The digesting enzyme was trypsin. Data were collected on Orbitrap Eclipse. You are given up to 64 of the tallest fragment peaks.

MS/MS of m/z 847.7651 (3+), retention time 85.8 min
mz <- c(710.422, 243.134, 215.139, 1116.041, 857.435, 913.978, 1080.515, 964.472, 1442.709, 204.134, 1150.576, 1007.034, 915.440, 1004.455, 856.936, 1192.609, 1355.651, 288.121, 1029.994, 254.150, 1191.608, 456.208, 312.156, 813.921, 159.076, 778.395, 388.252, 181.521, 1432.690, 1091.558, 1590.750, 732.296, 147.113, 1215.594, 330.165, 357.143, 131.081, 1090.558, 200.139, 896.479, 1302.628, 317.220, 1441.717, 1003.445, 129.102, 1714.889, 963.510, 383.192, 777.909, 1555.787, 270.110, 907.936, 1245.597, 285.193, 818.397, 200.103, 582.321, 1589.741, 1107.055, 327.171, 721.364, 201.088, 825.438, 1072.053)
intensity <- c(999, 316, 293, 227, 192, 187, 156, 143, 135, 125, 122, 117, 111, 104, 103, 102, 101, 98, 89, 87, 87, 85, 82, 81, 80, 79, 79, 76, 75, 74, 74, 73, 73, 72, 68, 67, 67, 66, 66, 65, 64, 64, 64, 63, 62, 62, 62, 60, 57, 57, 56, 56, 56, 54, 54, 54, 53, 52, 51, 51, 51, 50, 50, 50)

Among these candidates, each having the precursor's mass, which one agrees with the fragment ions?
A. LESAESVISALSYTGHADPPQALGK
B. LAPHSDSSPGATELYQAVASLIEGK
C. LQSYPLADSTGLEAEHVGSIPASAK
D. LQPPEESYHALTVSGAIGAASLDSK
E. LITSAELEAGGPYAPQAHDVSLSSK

Answer: A

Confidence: near certain, 99%
Assigned peaks: 710.422 y7+ | 243.134 b2+ | 215.139 a2+ | 857.435 y17++ isotope | 204.134 y2+ | 856.936 y17++ | 1192.609 y12+ isotope | 288.121 internal-ESA | 1191.608 y12+ | 312.156 b3-H2O+ | 159.076 internal-SA | 388.252 y4+ | 1091.558 y11+ isotope | 147.113 y1+ | 330.165 b3+ | 131.081 internal-SA-CO | 1090.558 y11+ | 896.479 y9+ | 317.220 y3+ | 1441.717 y14+ | 129.102 y1-H2O+ | 383.192 b4-H2O+ | 777.909 y15++ | 270.110 internal-ESA-H2O | 200.103 internal-QA | 721.364 y14++ | 201.088 internal-AE | 825.438 y8+